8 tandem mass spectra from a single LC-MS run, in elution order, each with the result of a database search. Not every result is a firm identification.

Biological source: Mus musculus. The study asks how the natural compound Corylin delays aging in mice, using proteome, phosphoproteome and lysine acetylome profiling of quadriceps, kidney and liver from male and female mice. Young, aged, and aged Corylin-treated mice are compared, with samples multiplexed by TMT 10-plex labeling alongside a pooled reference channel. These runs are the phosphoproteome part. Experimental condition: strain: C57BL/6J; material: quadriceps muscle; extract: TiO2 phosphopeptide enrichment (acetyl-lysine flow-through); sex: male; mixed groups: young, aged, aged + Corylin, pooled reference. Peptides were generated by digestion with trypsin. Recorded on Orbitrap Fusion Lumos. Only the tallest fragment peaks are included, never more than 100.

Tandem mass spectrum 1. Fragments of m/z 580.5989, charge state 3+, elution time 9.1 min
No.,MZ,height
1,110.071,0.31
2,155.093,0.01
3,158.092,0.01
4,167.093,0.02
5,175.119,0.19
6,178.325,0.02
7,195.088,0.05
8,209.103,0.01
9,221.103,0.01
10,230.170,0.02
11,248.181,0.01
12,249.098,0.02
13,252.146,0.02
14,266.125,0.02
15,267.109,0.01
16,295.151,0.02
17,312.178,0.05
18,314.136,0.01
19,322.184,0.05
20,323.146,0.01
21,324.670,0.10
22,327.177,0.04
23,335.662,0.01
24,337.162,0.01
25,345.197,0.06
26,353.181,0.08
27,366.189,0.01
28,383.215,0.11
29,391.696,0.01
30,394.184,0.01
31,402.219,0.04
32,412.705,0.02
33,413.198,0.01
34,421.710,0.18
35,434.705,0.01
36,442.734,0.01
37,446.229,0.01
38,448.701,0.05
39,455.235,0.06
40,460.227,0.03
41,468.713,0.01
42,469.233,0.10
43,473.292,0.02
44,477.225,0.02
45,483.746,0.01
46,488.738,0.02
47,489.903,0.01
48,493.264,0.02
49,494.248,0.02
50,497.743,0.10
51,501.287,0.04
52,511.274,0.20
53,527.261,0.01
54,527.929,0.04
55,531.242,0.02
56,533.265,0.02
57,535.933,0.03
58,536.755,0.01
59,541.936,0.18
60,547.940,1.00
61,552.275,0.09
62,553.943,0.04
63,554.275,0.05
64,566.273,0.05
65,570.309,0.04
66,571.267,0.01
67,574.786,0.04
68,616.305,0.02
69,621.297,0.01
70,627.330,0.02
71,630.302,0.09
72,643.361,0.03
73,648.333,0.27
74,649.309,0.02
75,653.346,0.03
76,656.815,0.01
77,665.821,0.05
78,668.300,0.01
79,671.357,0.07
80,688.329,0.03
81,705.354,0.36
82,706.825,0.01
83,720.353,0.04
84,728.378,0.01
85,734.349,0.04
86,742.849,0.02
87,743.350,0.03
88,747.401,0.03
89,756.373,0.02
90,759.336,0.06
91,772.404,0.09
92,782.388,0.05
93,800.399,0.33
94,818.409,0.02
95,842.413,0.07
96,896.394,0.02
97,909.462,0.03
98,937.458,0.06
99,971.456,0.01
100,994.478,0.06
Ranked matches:
1. [+229.1629]-DGVS[+79.9663]TEHGHQAHR, 95%
Intensity explained: 74%
Peptide ends: one end was not made by the enzyme
Stretches of unproven order: none
Interpreted peaks:
110.07	H immonium
158.09	y1-NH3
167.09	int HG-CO
175.12	y1
195.09	int HG
209.10	int AH
230.17	tag ion
249.10	int EH-H2O
266.13	int HQ
267.11	int EH
295.15	y2-NH3
312.18	y2
323.15	int GHQ
324.67	y5^2
337.16	int HQA
345.20	b1
353.18	y6^2
366.19	y3-NH3
383.22	y3
394.18	int GHQA
402.22	b2
413.20	y7-NH3^2
421.71	y7^2
469.23	b7-H3PO4^2
473.29	a3
477.23	y8-H2O^2
493.26	y4-H2O
494.25	y4-NH3
497.74	b8-H3PO4^2
501.29	b3
511.27	y4
536.76	y9^2
547.94	precursor-H3PO4^3
566.27	b9-H3PO4^2
570.31	b4-H3PO4
571.27	y10-H3PO4^2
630.30	b10-H3PO4^2
648.33	y5
649.31	y12-H3PO4^2
665.82	b11-H3PO4^2
671.36	b5-H3PO4
688.33	y6-NH3
705.35	y6
734.35	b12-H3PO4^2
800.40	b6-H3PO4
842.41	y7
937.46	b7-H3PO4
971.46	y8
994.48	b8-H3PO4

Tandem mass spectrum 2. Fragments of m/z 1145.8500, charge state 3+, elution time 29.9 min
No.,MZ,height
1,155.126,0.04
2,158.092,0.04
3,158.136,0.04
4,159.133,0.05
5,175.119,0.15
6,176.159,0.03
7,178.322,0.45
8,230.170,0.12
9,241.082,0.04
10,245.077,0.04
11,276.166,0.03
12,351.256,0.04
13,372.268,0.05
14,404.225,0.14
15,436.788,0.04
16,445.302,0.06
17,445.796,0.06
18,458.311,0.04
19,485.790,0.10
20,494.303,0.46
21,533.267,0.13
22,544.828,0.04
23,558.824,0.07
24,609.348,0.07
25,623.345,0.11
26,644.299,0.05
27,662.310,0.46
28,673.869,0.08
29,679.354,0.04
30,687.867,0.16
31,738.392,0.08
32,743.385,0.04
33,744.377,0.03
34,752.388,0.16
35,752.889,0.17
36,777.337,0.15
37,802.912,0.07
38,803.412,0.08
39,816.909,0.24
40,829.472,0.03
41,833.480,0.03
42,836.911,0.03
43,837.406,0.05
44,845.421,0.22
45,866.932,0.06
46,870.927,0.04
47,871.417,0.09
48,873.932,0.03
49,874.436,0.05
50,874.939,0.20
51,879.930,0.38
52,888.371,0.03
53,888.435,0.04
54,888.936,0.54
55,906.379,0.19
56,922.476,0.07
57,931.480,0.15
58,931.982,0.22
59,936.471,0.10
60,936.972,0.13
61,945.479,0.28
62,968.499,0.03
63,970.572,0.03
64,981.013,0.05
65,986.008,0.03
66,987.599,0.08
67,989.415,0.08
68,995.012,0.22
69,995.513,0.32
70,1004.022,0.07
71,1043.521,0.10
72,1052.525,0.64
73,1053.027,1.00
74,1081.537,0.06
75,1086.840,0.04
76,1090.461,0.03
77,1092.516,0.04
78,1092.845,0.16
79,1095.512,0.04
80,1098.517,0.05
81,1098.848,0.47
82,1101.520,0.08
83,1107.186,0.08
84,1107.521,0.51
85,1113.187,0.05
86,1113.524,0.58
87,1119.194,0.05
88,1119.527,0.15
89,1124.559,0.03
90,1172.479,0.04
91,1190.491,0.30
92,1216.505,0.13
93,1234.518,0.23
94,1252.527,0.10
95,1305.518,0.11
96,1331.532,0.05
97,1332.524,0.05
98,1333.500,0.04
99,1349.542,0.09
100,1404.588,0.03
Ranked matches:
1. [+229.1629]-K[+229.1629]REDEEEEEGSIVN[+0.9840]GS[+79.9663]TTEDEEQTR, 90%
Intensity explained: 58%
Stretches of unproven order: K1-R2, G15-T18
Interpreted peaks:
158.09	y1-NH3
175.12	y1
230.17	tag ion
245.08	int ED
276.17	y2
372.27	b2^2
404.23	y3
436.79	b3^2
485.79	b4-NH3^2
494.30	b4^2
533.27	y4
558.82	b5^2
623.35	b6^2
644.30	y5-H2O
662.31	y5
679.35	b7-NH3^2
687.87	b7^2
743.39	b8-H2O^2
752.39	b8^2
752.89	b8^2 M+1
777.34	y6
816.91	b9^2
836.91	b10-NH3^2
837.41	b10-NH3^2 M+1
845.42	b10^2
879.93	b11-H2O^2
888.37	y7-H2O
888.94	b11^2
906.38	y7
936.47	b12-H2O^2
936.97	b12-NH3^2
945.48	b12^2
970.57	b4-NH3
986.01	b13-H2O^2
987.60	b4
989.42	y8-H2O
995.01	b13^2
995.51	b13^2 M+1
1043.52	b14-H2O^2
1052.53	b14^2
1053.03	b14^2 M+1
1090.46	y9-H2O
1113.19	precursor-H3PO4^3
1234.52	y11-H3PO4
1349.54	y12-H3PO4

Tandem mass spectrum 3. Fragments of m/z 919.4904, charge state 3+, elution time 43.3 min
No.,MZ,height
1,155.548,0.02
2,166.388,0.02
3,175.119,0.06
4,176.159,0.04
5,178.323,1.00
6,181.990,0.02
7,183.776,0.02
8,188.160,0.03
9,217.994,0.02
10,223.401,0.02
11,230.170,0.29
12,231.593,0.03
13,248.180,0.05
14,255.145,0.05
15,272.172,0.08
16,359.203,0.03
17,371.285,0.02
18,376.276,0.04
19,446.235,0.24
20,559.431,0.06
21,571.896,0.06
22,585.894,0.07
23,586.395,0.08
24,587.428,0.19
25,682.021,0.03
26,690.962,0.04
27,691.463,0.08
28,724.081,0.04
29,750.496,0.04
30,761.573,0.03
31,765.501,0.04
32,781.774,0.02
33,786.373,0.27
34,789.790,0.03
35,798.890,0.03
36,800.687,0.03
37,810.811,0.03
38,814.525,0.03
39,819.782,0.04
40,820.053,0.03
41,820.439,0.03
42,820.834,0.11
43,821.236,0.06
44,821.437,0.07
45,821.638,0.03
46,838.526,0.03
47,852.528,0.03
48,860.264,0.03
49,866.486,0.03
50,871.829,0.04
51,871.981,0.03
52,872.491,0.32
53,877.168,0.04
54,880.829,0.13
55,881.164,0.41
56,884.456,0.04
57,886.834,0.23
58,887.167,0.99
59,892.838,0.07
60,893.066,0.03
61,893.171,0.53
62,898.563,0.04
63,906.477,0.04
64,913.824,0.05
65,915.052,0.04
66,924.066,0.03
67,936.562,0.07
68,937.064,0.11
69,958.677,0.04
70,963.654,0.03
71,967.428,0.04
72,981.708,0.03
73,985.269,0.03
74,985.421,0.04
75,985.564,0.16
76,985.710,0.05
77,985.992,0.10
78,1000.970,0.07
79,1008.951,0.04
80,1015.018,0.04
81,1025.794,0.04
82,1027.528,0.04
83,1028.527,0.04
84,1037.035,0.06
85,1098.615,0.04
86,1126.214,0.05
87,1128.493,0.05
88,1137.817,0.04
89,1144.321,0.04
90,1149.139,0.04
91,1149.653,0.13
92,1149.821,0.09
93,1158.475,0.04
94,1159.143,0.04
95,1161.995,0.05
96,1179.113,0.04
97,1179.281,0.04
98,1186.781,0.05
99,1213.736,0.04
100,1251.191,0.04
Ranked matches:
1. [+229.1629]-K[+229.1629]PEK[+229.1629]PLFSSTS[+79.9663]PQDSSPR selected as M+1, 60%
2. [+229.1629]-K[+229.1629]PEK[+229.1629]PLFSS[+79.9663]TSPQDSSPR selected as M+1, 15%
3. [+229.1629]-K[+229.1629]PEK[+229.1629]PLFS[+79.9663]STSPQDSSPR selected as M+1, 10%
4. other, 15%
The fragments leave the site open.
Interpreted peaks, taking the likeliest candidate:
175.12	y1
230.17	tag ion
255.15	y2-NH3
272.17	y2
359.20	y3
446.24	y4
559.43	a1
585.89	b4^2
586.40	b4^2 M+1
587.43	b1
690.96	b6^2
691.46	b6^2 M+1
786.37	y7
936.56	b11-H3PO4^2
937.06	b11-H3PO4^2 M+1

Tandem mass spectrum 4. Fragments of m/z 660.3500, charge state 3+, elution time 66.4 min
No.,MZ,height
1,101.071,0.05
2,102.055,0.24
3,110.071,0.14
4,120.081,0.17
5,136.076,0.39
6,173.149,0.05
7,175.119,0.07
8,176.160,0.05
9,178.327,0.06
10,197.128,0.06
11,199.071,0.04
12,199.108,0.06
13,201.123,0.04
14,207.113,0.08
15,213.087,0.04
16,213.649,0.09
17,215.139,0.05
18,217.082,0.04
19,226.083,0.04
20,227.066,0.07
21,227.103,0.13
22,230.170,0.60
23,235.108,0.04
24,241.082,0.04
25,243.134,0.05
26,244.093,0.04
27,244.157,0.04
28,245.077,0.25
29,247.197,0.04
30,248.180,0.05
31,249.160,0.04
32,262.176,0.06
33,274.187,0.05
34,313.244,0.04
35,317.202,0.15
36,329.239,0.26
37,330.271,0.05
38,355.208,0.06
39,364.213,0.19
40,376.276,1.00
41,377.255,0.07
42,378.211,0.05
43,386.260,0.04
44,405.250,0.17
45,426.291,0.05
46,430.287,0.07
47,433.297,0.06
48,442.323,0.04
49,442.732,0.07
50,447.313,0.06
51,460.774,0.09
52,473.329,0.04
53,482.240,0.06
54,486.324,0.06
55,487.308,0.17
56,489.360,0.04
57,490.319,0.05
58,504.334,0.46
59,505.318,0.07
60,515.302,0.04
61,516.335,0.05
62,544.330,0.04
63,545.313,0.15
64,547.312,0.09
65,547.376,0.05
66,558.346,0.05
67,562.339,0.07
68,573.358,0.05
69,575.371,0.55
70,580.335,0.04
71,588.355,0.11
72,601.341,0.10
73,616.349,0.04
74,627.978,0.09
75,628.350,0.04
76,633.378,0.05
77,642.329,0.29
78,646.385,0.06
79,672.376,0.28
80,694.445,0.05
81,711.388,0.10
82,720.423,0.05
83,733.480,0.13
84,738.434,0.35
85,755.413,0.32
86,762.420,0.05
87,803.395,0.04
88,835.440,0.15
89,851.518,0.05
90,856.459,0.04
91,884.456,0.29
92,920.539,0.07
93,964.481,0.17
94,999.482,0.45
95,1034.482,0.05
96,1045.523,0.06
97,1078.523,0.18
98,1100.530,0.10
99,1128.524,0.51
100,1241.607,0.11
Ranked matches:
1. [+229.1629]-SIDD[-18.0106]LEDELYAQK[+229.1629], 90%
Intensity explained: 58%
Stretches of unproven order: none
Interpreted peaks:
101.07	Q immonium
102.06	E immonium
136.08	Y immonium
207.11	int YA-CO
215.14	int LE-CO
217.08	int ED-CO
227.07	int ED-H2O
230.17	tag ion
235.11	int YA
243.13	int LE
244.16	y2-NH3^2
245.08	int ED
317.20	b1
376.28	y1
430.29	b2
486.32	y2-H2O
487.31	y2-NH3
504.33	y2
545.31	b3
558.35	y3-NH3
575.37	y3
642.33	b4
720.42	y4-H2O
738.43	y4
755.41	b5
851.52	y5
856.46	a6
884.46	b6
999.48	b7
1100.53	a8
1128.52	b8
1241.61	b9

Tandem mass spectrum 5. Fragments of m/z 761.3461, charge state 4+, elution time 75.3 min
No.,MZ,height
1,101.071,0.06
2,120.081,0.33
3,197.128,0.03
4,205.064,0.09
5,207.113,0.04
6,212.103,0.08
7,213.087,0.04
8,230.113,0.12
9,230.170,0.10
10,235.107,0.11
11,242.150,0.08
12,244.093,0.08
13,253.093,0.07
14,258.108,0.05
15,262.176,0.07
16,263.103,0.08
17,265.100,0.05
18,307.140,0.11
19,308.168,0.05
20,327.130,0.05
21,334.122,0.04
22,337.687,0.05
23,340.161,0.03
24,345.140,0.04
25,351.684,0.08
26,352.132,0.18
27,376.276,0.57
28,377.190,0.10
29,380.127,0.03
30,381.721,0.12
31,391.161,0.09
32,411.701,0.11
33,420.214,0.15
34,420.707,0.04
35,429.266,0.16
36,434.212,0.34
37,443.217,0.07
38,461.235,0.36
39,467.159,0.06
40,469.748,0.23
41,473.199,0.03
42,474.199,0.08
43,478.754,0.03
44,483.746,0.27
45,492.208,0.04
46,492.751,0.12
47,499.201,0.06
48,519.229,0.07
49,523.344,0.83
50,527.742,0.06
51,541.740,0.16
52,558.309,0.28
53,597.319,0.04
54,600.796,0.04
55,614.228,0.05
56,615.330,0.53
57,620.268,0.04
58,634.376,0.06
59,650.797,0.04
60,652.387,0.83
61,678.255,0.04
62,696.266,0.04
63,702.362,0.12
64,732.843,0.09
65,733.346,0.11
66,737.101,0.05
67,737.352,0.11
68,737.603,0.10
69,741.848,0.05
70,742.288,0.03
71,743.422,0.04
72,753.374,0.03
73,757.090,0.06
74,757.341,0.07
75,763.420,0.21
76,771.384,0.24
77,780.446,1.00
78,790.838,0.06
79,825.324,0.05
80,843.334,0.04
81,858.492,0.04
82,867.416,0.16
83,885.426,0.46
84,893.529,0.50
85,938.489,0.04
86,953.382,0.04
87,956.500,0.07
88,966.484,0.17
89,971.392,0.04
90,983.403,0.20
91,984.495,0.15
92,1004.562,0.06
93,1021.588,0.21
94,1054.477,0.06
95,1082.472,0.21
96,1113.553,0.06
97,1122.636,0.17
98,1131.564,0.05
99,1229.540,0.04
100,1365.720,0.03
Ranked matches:
1. [+229.1629]-IEGGS[+79.9663]S[+79.9663]N[+0.9840]VFSM[+15.9949]FEQTQIQEFK[+229.1629] selected as M+1, 55%
2. [+229.1629]-IEGGS[+79.9663]S[+79.9663]NVFSM[+15.9949]FEQTQIQEFK[+229.1629] selected as M+2, 20%
3. [+229.1629]-IEGGS[+79.9663]S[+79.9663]NVFSM[+15.9949]FEQ[+0.9840]TQIQEFK[+229.1629] selected as M+1, 5%
4. [+229.1629]-IEGGSS[+79.9663]NVFS[+79.9663]M[+15.9949]FEQTQIQEFK[+229.1629] selected as M+2, 5%
5. other, 15%
Interpreted peaks, taking the likeliest candidate:
101.07	Q immonium
120.08	F immonium
230.17	tag ion
244.09	int EGG
262.18	y2^2
376.28	y1
381.72	y4-H2O^2
523.34	y2
634.38	y3-H2O
652.39	y3
763.42	y4-NH3
780.45	y4
893.53	y5
1004.56	y6-NH3
1021.59	y6
1122.64	y7

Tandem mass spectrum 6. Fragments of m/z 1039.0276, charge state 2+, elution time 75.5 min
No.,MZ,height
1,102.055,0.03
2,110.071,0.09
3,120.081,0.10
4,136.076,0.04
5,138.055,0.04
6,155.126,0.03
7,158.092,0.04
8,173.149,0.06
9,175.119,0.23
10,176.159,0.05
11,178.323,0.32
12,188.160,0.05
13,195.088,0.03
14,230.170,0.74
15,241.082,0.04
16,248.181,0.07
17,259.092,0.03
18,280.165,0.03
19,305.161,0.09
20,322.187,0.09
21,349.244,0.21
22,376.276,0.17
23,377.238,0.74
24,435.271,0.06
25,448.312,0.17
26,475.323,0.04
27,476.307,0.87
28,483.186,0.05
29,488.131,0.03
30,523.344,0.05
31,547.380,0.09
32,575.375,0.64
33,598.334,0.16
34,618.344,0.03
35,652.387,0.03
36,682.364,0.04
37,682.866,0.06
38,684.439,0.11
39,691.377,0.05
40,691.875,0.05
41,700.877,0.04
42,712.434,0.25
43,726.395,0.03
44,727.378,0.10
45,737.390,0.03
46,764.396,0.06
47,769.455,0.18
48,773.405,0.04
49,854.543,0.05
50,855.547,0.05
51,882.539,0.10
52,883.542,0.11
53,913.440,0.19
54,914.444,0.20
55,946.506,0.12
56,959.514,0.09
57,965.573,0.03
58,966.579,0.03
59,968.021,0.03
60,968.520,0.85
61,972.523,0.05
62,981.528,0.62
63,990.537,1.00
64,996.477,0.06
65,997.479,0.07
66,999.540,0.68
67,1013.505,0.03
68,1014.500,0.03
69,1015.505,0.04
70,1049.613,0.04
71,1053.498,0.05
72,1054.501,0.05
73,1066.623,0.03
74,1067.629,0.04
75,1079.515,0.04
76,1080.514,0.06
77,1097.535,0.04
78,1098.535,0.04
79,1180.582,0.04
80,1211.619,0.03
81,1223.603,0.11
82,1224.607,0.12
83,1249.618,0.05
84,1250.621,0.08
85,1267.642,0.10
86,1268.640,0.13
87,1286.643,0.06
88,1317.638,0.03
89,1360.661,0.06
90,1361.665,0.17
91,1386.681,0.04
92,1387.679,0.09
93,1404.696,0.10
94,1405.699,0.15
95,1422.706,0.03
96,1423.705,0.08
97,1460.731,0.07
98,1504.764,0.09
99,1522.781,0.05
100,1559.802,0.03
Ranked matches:
1. [+229.1629]-FVVHGLT[+79.9663]TGEQ[+0.9840]YIFR, 90%
Intensity explained: 49%
Stretches of unproven order: T7-T8, G9-E10
Interpreted peaks:
102.06	E immonium
110.07	H immonium
120.08	F immonium
136.08	Y immonium
158.09	y1-NH3
175.12	y1
230.17	tag ion
305.16	y2-NH3
322.19	y2
349.24	a1
377.24	b1
435.27	y3
448.31	a2
476.31	b2
547.38	a3
575.38	b3
598.33	y4
684.44	a4
712.43	b4
727.38	y5
769.46	b5
854.54	a6
882.54	b6
883.54	b6 M+1
913.44	y7
914.44	y7 M+1
965.57	b7-H3PO4
966.58	b7-H3PO4 M+1
996.48	y8-H2O
1066.62	b8-H3PO4
1067.63	b8-H3PO4 M+1
1097.54	y9-H3PO4
1098.54	y9-H3PO4 M+1
1267.64	y11-H3PO4
1268.64	y11-H3PO4 M+1
1404.70	y12-H3PO4
1405.70	y12-H3PO4 M+1

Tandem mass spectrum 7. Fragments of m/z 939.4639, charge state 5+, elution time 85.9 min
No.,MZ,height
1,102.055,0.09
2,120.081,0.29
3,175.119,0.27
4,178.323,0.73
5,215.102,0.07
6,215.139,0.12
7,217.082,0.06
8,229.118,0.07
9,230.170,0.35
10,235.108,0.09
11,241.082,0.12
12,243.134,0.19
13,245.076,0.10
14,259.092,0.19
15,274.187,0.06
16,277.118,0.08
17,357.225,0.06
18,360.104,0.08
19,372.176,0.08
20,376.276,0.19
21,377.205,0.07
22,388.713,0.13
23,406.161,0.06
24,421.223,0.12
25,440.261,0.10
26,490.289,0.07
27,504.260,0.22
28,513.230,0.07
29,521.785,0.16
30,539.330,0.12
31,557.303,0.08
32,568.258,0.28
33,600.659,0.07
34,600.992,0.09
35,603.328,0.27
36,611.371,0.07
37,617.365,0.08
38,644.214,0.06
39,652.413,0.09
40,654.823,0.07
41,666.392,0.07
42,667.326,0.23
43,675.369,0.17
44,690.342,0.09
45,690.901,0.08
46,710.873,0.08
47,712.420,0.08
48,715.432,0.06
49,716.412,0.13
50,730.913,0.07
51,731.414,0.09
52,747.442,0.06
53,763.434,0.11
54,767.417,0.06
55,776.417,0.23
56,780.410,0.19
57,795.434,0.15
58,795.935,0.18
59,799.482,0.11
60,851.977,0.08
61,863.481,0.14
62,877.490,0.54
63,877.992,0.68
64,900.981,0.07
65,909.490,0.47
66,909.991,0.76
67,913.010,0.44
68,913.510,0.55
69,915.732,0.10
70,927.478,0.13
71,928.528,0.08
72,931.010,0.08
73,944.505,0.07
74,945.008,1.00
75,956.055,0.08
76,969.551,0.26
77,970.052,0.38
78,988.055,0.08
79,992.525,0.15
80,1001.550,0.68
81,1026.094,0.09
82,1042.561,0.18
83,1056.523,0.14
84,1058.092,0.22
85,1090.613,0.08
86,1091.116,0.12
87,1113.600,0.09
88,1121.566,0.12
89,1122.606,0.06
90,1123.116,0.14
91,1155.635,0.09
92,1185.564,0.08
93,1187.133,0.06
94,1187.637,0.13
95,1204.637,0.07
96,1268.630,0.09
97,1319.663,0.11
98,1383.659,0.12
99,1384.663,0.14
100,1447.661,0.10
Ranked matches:
1. [+229.1629]-M[+15.9949]LGQTPTK[+229.1629]EELDAIIEEVDEDGSGTIDFEEFLVMM[+31.9898]VR, 60%
2. [+229.1629]-M[+15.9949]LGQTPTK[+229.1629]EELDAIIEEVDEDGSGTIDFEEFLVM[+31.9898]MVR, 25%
The fragments leave the site open.
Interpreted peaks, taking the likeliest candidate:
102.06	E immonium
120.08	F immonium
175.12	y1
230.17	tag ion
274.19	y2
360.10	int DED
372.18	int EEL
377.21	b1
406.16	int FEE
490.29	b2
568.26	y4
611.37	b4-CH4SO
666.39	b8^2
667.33	y5
675.37	b4
712.42	b5-CH4SO
730.91	b9^2
731.41	b9^2 M+1
776.42	b5
780.41	y6
795.43	b10^2
795.94	b10^2 M+1
851.98	b11^2
900.98	b12-NH3^2
909.49	b12^2
909.99	b12^2 M+1
927.48	y7
945.01	b13^2
1001.55	b14^2
1056.52	y8
1058.09	b15^2
1113.60	b16-H2O^2
1122.61	b16^2
1123.12	b16^2 M+1
1185.56	y9
1187.13	b17^2
1187.64	b17^2 M+1
1447.66	y11

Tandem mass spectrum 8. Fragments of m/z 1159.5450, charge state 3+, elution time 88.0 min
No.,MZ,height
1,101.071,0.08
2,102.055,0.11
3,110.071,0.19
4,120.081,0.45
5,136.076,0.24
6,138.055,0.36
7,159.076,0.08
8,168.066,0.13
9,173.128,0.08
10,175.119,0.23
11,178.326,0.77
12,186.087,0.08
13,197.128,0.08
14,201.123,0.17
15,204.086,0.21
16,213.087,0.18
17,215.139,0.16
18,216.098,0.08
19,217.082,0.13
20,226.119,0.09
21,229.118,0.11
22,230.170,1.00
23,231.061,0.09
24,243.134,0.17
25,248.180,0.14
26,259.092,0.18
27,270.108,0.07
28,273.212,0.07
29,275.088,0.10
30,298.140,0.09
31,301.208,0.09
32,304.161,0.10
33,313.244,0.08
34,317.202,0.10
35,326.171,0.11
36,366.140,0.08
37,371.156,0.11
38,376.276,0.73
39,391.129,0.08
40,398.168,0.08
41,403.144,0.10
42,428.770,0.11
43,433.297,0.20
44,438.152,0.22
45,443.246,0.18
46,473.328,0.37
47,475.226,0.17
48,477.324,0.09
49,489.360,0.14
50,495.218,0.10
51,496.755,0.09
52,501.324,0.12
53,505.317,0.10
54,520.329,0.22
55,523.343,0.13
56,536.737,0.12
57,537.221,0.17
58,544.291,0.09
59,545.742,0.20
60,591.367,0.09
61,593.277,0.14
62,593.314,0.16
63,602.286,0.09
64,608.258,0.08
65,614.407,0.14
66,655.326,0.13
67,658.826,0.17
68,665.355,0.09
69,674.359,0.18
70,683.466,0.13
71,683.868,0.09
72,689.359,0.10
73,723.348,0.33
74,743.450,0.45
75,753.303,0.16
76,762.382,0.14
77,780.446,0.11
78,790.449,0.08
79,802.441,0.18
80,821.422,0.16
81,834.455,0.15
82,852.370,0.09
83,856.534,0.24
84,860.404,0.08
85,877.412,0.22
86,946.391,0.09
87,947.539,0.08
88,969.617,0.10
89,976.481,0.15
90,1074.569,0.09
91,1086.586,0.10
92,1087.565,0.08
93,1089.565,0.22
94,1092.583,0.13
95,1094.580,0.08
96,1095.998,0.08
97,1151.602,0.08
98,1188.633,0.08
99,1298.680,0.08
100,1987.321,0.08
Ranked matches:
1. [+229.1629]-SAILEILS[+79.9663]STVEDSGQYN[+0.9840]C[+45.9877]YIENASGK[+229.1629], 30%
2. [+229.1629]-SAILEILS[+79.9663]STVEDSGQYNC[+45.9877]YIENASGK[+229.1629] selected as M+1, 20%
3. [+229.1629]-SAILEILSS[+79.9663]TVEDSGQYNC[+45.9877]YIENASGK[+229.1629] selected as M+1, 15%
4. [+229.1629]-SAILEILS[+79.9663]STVEDSGQ[+0.9840]YNC[+45.9877]YIENASGK[+229.1629], 10%
5. other, 25%
Interpreted peaks, taking the likeliest candidate:
101.07	Q immonium
102.06	E immonium
136.08	Y immonium
216.10	int ASG
230.17	tag ion
317.20	b1
376.28	y1
433.30	y2
473.33	a3
501.32	b3
520.33	y3
591.37	y4
614.41	b4
743.45	b5
834.46	y6
856.53	b6
947.54	y7
969.62	b7
1092.58	y8-H2O